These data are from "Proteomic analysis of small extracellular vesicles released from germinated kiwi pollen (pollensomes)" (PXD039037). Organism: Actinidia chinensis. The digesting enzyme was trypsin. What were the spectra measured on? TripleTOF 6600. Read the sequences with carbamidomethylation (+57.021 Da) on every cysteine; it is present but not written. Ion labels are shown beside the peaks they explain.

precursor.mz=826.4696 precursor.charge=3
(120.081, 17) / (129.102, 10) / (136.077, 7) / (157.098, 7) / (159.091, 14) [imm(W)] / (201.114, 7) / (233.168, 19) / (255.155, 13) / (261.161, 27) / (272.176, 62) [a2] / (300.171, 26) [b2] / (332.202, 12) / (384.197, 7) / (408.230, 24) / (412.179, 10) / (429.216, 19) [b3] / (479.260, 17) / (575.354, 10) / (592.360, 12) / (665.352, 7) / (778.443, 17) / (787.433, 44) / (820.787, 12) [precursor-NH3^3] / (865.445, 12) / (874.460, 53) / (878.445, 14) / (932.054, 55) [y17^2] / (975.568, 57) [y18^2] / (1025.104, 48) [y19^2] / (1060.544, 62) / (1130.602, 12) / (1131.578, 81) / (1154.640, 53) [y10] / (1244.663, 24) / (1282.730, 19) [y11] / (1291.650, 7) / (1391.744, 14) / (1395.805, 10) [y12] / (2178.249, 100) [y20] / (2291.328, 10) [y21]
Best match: WLEVSPVTGIIKPDEVVEVLVR
Conf.: high
Mods: none; Theoretical neutral mass: 2476.3941 Da; Precursor mass error: -2.9 ppm; Intensity explained: 47%; Bonds covered: 8 of 21; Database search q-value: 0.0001; Protein: Type I inositol polyphosphate 5-phosphatase (CEY00_Acc00370, A0A2R6S0H0); Species: Actinidia chinensis; Order not fixed by the main ion series: P6-I10, P13-R22